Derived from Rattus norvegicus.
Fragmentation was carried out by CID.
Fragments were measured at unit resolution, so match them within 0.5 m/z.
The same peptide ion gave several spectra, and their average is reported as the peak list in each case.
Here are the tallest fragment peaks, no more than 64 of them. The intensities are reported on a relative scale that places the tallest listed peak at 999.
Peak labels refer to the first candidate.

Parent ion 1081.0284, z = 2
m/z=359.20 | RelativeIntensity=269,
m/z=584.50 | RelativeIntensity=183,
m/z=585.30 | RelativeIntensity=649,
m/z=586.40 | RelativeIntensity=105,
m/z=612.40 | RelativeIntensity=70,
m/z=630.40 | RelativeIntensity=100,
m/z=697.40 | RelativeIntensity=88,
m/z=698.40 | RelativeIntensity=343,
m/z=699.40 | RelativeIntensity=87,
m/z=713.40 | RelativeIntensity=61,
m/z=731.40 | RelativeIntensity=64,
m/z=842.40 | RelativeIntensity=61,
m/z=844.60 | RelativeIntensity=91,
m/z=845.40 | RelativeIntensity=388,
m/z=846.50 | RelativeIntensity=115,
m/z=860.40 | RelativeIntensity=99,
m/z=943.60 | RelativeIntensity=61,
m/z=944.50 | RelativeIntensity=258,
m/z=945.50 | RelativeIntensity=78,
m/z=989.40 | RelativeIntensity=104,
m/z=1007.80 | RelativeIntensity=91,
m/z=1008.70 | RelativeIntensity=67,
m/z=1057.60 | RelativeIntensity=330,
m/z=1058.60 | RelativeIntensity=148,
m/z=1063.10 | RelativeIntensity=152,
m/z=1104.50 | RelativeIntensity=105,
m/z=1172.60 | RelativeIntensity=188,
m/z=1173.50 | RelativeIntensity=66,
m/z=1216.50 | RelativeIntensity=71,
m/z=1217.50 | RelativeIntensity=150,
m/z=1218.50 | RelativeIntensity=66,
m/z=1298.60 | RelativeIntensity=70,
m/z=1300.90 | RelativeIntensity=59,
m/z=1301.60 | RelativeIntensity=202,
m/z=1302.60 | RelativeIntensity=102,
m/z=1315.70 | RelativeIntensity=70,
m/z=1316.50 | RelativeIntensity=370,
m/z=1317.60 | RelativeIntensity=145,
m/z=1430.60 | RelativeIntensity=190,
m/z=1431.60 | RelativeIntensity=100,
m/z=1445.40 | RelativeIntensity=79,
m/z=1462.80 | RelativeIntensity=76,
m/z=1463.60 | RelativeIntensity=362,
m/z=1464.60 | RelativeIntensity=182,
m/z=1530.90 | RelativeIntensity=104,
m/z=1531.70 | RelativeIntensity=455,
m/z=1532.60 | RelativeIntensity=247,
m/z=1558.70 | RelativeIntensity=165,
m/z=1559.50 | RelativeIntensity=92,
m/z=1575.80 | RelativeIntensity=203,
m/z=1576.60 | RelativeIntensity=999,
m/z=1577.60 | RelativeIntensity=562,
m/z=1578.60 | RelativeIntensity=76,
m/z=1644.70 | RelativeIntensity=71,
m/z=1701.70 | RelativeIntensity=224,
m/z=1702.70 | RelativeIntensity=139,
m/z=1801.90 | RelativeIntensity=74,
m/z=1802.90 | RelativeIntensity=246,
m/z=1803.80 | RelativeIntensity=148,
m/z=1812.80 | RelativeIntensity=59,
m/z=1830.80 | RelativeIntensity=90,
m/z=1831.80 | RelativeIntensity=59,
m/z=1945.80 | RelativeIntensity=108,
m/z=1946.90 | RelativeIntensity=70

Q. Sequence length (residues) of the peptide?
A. The peptide is 17 residues long.

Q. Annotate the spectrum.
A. 585.30 (y4); 586.40 (y4+i); 630.40 (b10(2+)); 698.40 (y5); 699.40 (y5+i); 842.40 (b7-18); 845.40 (y6); 846.50 (y6+i); 860.40 (b7); 1298.60 (b11-18); 1301.60 (y10); 1302.60 (y10+i); 1316.50 (b11); 1317.60 (b11+i); 1463.60 (b12); 1464.60 (b12+i); 1558.70 (b13-18); 1559.50 (b13-18+i); 1576.60 (b13); 1577.60 (b13+i); 1945.80 (y15); 1946.90 (y15+i)

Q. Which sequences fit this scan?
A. NTLDKC(+57.02)QRENGFIYFQK
Certainty: confident, 98%

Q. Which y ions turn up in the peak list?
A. y4, y5, y6, y10 and y15.

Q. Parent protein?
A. BRO1 domain-containing protein BROX (Brox, Q4V8K5), residues 318 to 334.

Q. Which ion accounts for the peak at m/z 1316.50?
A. m/z 1316.50 is assigned as b11, that is, the first 11 residues (NTLDKCQRENG), charge 1+.